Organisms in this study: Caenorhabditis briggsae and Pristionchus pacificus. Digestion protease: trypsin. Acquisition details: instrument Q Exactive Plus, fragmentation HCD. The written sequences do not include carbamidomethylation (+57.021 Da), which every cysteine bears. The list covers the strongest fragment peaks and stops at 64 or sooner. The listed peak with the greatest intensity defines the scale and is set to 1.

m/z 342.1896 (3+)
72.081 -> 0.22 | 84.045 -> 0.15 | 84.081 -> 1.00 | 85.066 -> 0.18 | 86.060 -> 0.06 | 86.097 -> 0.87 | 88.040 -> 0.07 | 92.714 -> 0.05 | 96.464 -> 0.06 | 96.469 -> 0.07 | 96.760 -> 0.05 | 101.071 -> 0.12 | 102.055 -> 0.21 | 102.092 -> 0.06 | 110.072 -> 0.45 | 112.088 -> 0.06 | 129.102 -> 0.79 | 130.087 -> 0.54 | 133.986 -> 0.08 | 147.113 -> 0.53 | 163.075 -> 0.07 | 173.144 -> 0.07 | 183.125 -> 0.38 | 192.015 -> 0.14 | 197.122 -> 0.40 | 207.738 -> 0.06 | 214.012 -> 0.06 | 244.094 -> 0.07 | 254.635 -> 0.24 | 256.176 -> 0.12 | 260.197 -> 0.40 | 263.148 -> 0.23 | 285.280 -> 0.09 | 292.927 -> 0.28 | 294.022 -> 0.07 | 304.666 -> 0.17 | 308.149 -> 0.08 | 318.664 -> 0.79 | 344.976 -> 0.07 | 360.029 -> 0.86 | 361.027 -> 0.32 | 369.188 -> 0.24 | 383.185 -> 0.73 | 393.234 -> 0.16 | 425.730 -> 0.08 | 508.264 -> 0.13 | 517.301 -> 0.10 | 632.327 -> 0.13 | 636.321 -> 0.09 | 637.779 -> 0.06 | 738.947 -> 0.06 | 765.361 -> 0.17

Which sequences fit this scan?
RVHDQEIK [high]

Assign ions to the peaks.
ion	m/z
immonium V	72.081
immonium E-18	84.045
immonium K-17	84.081
immonium L/I	86.097
immonium D	88.040
immonium Q	101.071
immonium E	102.055
immonium H	110.072
immonium R-17	112.088
y1-18	129.102
y1-17	130.087
y1	147.113
b3^2+	197.122
DQ internal	244.094
b4^2+	254.635
b2	256.176
y2	260.197
y5-17^2+	308.149
b5^2+	318.664
b6^2+	383.185
b3	393.234
b4	508.264
y4	517.301
y5	632.327
b5	636.321
b6	765.361